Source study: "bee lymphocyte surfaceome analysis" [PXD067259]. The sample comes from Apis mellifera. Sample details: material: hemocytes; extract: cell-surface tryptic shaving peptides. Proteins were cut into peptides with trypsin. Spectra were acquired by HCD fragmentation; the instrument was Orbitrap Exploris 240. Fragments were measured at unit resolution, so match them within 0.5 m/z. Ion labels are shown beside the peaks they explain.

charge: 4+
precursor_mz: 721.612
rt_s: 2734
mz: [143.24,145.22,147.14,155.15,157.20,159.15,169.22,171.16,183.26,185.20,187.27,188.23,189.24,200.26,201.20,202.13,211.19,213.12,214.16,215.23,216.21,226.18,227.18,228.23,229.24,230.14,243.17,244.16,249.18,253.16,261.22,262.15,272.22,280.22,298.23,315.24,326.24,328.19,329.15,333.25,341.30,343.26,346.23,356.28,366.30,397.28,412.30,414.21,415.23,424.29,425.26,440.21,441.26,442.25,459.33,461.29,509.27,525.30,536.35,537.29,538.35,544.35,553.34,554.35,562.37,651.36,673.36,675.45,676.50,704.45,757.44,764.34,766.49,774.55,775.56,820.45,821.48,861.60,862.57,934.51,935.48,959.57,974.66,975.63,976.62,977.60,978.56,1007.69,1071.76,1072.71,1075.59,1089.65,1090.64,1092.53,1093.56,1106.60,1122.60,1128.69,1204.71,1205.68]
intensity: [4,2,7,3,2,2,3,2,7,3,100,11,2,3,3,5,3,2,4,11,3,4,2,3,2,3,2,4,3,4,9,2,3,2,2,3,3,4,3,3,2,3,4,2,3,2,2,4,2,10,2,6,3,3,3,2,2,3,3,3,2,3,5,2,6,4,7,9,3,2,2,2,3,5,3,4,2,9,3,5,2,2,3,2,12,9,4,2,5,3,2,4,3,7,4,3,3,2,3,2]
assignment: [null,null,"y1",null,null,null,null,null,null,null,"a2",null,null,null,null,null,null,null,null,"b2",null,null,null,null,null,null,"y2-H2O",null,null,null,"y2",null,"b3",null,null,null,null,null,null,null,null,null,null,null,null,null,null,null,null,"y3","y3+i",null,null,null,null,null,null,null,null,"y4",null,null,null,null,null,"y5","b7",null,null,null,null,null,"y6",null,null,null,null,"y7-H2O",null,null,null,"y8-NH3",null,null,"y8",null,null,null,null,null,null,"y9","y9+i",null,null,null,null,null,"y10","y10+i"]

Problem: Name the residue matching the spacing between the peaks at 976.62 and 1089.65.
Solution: The gap equals 113.03 and corresponds to leucine or isoleucine (L/I), which has a residue mass of 113.08.

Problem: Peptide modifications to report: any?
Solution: No modifications to list.

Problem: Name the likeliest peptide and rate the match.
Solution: TIGSSNIEQTHFNIHDLPIDNIYNK, 99%

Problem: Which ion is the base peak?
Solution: Ion: a2. m/z: 187.27. Corresponds to the first 2 residues (TI), charge 1+, minus CO.

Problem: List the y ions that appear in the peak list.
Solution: y1, y2, y3, y4, y5, y6, y8, y9 and y10.